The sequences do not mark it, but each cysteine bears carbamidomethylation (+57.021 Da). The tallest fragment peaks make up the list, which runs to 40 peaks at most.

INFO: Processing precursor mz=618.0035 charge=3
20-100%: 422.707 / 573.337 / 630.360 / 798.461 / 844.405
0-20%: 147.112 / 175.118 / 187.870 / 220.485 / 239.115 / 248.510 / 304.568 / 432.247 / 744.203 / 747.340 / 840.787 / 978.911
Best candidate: RVGGLFPAPLPPGTDETK
Est. probability: 90%
Elemental formula: C84H134N22O25; Monoisotopic mass: 1850.9890 Da; Intensity explained: 69%; Bonds covered: 5 of 17; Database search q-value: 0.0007; Neutral mass: 1850.989 Da
Labelled peaks: 147.112 is y1, 747.340 is y7, 844.405 is y8, 422.707 is y8²⁺, 630.360 is b6, 798.461 is b8, 573.337 is PAPLPP internal

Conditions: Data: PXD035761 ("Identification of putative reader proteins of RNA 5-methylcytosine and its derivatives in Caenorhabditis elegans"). The biological material was derived from Caenorhabditis elegans. Recorded for this sample: material: whole worm lysate, RNA bait pulldown; time: gravid adult; medium: NGM plates with E. coli HB101. Enzymatic digestion was performed using trypsin. Instrument = Q Exactive. Processing: isotope clusters collapsed and converted to charge 1; other peaks left as measured.